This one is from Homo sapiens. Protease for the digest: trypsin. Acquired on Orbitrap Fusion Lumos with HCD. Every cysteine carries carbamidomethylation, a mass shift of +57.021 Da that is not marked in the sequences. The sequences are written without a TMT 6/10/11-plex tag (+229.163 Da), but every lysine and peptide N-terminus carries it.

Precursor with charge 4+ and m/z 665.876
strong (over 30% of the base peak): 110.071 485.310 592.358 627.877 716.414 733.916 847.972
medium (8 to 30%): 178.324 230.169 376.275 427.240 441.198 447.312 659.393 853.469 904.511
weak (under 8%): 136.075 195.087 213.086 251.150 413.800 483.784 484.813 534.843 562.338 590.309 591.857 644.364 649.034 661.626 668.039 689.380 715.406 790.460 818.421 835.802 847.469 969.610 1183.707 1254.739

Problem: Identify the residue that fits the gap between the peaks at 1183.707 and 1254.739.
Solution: Delta = 71.032; match: alanine (A) (residue mass 71.037).

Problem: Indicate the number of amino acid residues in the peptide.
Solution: Length: 19 residues.

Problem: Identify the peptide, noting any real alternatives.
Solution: GPKIDVDAPDIDIHGPDAK (0.99)

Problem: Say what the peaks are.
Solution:
H immonium	110.071
int(HG)	195.087
int(PD)	213.086
cleaved tag	230.169
int(IH)	251.150
y(1)	376.275
y(6)²⁺	427.240
int(PDID)	441.198
y(2)	447.312
y(7)²⁺	483.784
b(5)²⁺	485.310
b(6)²⁺	534.843
y(3)	562.338
b(7)²⁺	592.358
b(8)²⁺	627.877
b(14)³⁺	649.034
y(4)	659.393
parent-NH3⁴⁺	661.626
b(15)³⁺	668.039
y(5)	716.414
b(10)²⁺	733.916
b(11)²⁺	790.460
b(12)²⁺	847.972
y(6)	853.469
b(13)²⁺	904.511
b(5)	969.610
b(7)	1183.707
b(8)	1254.739

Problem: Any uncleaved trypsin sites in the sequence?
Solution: Yes, 1; the enzyme did not cut after K3.

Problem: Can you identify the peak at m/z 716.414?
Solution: The annotation at m/z 716.414 is y(5), which stands for the last 5 residues (GPDAK), charge 1+.

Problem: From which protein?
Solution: Neuroblast differentiation-associated protein AHNAK (AHNAK, Q09666), residues 3257 to 3275.